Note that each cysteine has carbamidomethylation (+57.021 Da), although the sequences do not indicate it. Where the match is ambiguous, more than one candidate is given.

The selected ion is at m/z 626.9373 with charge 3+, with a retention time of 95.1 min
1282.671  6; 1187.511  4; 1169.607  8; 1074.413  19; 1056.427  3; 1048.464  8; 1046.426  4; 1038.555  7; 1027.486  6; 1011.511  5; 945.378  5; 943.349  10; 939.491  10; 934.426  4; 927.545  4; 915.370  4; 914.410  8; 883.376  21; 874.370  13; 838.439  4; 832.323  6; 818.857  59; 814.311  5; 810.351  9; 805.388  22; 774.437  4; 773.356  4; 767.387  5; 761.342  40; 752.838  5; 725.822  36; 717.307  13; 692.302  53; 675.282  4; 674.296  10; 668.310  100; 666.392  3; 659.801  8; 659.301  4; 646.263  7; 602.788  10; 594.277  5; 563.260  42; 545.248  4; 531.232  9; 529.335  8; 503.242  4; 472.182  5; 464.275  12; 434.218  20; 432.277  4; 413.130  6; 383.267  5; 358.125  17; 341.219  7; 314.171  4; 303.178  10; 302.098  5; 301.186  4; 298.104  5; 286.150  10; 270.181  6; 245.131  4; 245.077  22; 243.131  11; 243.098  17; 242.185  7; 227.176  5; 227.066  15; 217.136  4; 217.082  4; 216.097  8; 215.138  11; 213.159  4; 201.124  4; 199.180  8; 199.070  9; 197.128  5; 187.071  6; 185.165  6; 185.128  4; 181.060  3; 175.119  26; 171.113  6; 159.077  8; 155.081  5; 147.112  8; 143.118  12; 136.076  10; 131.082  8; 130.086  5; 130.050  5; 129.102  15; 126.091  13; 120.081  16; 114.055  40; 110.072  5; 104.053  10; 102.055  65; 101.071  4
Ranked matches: {"[Acetyl]-AEDADMRNELEEMQR": "99%"}
Monoisotopic mass: 1877.7884 Da
Error: +0.9 ppm
Protein: Synaptosomal-associated protein 25 (Snap25, P60879)
Residues: 2-16
Neutral mass: 1877.790 Da
Stretches of unproven order: none
Peaks accounted for: 101.07 Q immonium, 102.06 E immonium, 104.05 M immonium, 114.06 b1, 159.08 DA-CO internal, 175.12 y1, 187.07 DA internal, 217.08 ED-CO internal, 227.07 ED-H2O internal, 243.10 b2, 245.08 ED internal, 286.15 y2-NH3, 302.10 DAD internal, 303.18 y2, 358.13 b3, 434.22 y3, 531.23 MRNE internal, 545.25 y4-H2O, 563.26 y4, 594.28 y9-NH3 2+, 602.79 y9 2+, 659.30 y10-H2O 2+, 659.80 y10-NH3 2+, 668.31 y10 2+, 674.30 y5-H2O, 675.28 y5-NH3, 692.30 y5, 717.31 y11-NH3 2+, 725.82 y11 2+, 761.34 y12 2+, 805.39 y6, 810.35 y13-NH3 2+, 814.31 b7-NH3, 818.86 y13 2+, 874.37 y14-H2O 2+, 883.38 y14 2+, 934.43 y7, 945.38 b8, 1046.43 a9, 1048.46 y8, 1074.41 b9, 1187.51 b10

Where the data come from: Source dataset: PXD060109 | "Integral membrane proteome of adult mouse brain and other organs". Source species: Mus musculus. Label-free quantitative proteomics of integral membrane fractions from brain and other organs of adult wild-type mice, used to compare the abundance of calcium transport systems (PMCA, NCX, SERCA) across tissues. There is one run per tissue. The sample: genotype: wild type; material: forebrain; extract: integral membrane fraction (carbonate-extracted); time: adult. Protease for the digest: trypsin.